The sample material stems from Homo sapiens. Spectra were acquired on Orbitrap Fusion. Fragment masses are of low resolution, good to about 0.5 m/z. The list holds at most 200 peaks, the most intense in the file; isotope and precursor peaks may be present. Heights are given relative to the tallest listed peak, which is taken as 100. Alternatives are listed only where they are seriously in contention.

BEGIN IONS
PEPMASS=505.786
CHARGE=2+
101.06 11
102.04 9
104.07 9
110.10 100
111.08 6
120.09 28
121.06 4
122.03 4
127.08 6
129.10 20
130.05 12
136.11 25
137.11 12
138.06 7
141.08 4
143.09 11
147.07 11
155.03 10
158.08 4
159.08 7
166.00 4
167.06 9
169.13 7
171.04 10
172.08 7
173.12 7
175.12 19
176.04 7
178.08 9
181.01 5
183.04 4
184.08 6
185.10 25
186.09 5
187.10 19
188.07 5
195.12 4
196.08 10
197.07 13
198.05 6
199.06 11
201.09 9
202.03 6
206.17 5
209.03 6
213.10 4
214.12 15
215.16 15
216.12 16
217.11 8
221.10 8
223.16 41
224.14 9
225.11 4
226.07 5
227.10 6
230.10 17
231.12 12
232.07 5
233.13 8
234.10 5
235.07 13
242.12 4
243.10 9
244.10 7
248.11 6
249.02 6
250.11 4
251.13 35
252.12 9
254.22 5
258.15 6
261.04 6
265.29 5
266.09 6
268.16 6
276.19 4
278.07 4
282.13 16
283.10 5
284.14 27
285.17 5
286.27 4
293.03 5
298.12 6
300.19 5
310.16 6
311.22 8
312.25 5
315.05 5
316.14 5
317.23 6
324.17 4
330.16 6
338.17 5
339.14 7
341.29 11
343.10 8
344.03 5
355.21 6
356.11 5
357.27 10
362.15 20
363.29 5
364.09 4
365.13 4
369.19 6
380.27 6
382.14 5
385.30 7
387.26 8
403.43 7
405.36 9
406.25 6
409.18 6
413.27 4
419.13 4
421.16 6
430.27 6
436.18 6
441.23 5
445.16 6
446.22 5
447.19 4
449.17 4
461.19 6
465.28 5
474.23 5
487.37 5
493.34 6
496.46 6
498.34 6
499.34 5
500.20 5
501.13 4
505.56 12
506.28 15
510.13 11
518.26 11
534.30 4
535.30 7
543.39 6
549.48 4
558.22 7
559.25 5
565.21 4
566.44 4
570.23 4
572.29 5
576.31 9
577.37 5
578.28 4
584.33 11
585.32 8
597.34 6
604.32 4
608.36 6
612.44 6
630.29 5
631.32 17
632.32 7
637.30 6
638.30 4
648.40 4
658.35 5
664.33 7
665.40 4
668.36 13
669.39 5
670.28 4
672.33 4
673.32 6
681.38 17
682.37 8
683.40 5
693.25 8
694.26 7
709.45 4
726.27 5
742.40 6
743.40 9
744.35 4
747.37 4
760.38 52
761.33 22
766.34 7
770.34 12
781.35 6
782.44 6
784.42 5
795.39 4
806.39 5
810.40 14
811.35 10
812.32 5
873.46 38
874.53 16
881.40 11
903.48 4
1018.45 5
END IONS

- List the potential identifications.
  1. HLEILGYR[Label:13C(6)15N(4)], probability 99%

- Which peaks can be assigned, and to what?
  * 136.11 = immonium Y
* 167.06 = y1-H2O
* 185.10 = y1
* 223.16 = a2
* 233.13 = b2-H2O
* 251.13 = b2
* 362.15 = b3-H2O
* 363.29 = b3-H2O iso1
* 518.26 = y4
* 631.32 = y5
* 632.32 = y5 iso1
* 742.40 = y6-H2O
* 743.40 = y6-NH3
* 744.35 = y6-NH3 iso1
* 760.38 = y6
* 761.33 = y6 iso1
* 873.46 = y7
* 874.53 = y7 iso1

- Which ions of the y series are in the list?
  y1, y4, y5, y6 and y7.

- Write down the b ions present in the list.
  b2.